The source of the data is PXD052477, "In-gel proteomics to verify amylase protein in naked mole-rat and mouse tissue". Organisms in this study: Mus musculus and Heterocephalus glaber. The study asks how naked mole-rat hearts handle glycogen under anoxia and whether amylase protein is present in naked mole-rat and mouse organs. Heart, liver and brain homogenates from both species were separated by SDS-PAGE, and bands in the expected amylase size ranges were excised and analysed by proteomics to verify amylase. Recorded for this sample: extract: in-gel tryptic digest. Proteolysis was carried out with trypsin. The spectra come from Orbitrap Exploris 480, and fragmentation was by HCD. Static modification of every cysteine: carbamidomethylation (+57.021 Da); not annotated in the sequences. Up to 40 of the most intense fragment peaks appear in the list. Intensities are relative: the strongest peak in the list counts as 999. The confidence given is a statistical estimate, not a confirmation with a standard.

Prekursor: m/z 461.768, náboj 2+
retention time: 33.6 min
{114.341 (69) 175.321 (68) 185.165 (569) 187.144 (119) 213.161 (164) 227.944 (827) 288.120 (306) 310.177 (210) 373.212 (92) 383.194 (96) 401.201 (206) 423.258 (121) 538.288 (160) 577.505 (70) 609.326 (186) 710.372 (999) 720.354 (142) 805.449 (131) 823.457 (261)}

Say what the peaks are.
{"y2 +YK": 310.177, "y3 +L": 423.258, "y4 +D": 538.288, "y5 +A": 609.326, "y6 +T": 710.372, "y7 +L": 823.457, "b2 +VL": 213.161, "y7-H2O": 805.449, "a2": 185.165, "TAD internal": 288.120, "LTAD internal": 401.201}

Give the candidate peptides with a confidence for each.
* VLTADLYK - confident, 99%

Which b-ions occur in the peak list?
b2.

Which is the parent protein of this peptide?
Creatine kinase M-type (GW7_13336, G5BKU0, Heterocephalus glaber), residues 33 to 40 (not unique: other genes encoding it, 1).

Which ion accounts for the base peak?
Ion y6 is the peak at m/z 710.372: the last 6 residues (TADLYK), charge 1+.

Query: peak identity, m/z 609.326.
That's y5 at m/z 609.326, in other words the last 5 residues (ADLYK), charge 1+.